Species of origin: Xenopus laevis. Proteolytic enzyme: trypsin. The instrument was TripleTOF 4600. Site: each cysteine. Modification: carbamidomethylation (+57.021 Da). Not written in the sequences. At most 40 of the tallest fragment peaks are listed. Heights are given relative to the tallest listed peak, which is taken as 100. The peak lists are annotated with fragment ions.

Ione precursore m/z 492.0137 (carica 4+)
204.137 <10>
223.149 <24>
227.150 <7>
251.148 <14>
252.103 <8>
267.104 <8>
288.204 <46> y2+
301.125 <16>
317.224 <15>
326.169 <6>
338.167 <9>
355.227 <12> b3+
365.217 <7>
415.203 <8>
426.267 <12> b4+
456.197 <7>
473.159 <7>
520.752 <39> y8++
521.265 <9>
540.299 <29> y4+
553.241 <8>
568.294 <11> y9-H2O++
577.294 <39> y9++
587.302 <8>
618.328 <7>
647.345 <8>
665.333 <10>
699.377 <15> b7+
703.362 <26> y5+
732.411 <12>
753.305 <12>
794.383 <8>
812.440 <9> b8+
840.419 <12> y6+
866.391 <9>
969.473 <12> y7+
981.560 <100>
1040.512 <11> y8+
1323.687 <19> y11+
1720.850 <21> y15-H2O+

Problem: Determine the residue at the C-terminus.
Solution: Arginine [R].

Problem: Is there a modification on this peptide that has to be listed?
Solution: No modifications to list.

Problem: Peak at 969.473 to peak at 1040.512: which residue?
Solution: The peaks are 71.039 apart, matching alanine (A) with residue mass 71.037.

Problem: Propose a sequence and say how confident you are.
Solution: LLQASEGILAEHYHDLR
P(correct): 99%

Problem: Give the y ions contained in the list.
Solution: y2, y4, y5, y6, y7, y8, y9 and y11.